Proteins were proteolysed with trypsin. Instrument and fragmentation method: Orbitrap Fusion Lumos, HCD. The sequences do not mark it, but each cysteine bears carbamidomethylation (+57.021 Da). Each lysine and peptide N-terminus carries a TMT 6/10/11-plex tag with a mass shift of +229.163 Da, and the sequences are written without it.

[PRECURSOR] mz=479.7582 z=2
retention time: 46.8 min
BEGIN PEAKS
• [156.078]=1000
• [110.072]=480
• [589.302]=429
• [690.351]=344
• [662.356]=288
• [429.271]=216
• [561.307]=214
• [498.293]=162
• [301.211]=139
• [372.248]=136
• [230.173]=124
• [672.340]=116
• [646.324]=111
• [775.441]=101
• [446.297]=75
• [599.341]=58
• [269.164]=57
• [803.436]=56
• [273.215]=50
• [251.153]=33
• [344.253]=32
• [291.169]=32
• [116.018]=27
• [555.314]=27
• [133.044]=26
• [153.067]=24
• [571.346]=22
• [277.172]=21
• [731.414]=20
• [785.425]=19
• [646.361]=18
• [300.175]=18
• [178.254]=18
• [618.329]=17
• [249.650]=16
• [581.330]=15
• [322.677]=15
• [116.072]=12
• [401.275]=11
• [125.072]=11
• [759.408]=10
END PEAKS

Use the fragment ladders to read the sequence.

Neutral precursor mass: 957.502 Da, from m/z 479.7582 at charge 2+.

The b ladder begins at 1.007 (a proton) and is read from the N-terminus:
b1 301.211: +300.204 = A with the terminal +229.16
b2 372.248: +71.037 = A
b3 429.271: +57.023 = G
b4 589.302: +160.031 = C(+57.02)
b5 690.351: +101.049 = T
b6 803.436: +113.085 = L/I
MH+ - H2O - last b ion: 137.06 = H

Matched peptide: AAGCTLH. Calculated mass: 957.490 Da. The steps do not tell L from I, so the letters chosen there are not shown by the ladders.

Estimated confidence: 99%
Interpreted peaks: 156.078 = y1, 110.072 = imm. H, 589.302 = b4, 690.351 = b5, 662.356 = a5, 429.271 = b3, 561.307 = a4, 301.211 = b1, 372.248 = b2, 230.173 = intact tag, 672.340 = b5-H2O, 775.441 = a6, 269.164 = y2, 803.436 = b6, 273.215 = a1, 251.153 = y2-H2O, 344.253 = a2, 133.044 = imm. C(cam), 785.425 = b6-H2O, 401.275 = a3